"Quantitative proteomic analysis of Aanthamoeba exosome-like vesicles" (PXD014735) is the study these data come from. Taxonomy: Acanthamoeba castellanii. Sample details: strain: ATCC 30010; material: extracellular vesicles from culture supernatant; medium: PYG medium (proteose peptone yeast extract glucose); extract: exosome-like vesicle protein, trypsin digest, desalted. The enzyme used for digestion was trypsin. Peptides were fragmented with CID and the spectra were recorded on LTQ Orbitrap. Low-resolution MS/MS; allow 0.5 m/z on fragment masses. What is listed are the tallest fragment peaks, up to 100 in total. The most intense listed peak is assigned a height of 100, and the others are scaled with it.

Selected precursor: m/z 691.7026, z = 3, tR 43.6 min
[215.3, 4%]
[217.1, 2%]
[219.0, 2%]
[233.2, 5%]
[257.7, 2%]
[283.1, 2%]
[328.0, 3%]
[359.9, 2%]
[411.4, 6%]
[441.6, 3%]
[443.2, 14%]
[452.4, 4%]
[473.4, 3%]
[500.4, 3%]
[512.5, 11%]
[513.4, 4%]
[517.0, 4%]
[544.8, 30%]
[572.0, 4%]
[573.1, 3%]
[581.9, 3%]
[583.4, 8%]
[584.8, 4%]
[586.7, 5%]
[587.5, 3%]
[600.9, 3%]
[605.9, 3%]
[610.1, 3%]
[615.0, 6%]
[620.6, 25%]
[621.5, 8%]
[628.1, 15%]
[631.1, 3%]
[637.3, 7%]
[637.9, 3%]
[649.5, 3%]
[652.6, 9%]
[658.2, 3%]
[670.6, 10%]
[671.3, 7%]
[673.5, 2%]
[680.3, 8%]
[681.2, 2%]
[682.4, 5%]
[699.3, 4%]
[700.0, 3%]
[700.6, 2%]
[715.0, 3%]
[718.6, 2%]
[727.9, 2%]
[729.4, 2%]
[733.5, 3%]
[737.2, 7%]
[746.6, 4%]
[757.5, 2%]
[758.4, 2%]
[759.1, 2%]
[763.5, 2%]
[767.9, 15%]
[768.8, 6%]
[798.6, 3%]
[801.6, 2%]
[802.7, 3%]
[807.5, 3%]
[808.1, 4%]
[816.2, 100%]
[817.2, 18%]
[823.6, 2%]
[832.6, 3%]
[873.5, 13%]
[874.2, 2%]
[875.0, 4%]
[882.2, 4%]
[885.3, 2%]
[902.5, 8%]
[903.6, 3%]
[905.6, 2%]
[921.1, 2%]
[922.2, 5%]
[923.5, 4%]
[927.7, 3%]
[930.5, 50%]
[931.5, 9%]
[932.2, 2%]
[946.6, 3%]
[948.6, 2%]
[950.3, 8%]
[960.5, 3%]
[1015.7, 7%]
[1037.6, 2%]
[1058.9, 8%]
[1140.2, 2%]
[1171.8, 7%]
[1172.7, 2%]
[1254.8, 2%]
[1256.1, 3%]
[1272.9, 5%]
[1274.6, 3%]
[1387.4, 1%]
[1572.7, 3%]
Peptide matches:
#1 TLLDPHPNAVITMSATVHR, probability 99%
Chemical formula: C90H149N27O27S
Calculated monoisotopic mass: 2072.0837 Da
Precursor mass error: +1.1 ppm
Share of listed intensity explained: 46%
Bond coverage: 11 of 18
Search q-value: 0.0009
Taxon: Acanthamoeba castellanii
Precursor neutral mass: 2072.086 Da
Order not shown by the fragments: T1-L2, P5-H6, P7-V10, S14-A15, V17-H18
Marked peaks:
215.3	b2
411.4	y3
443.2	b4
512.5	y4
513.4	y4 iso1
544.8	y15+++
586.7	b11++
620.6	y17+++
628.1	b12-H2O++ or b18-H2O+++
670.6	y6
699.3	y13++
801.6	y7
816.2	y15++
873.5	y16++
902.5	y8
903.6	y8 iso1
950.3	b18++
1015.7	y9
1058.9	b10
1171.8	b11
1172.7	b11 iso1
1272.9	b12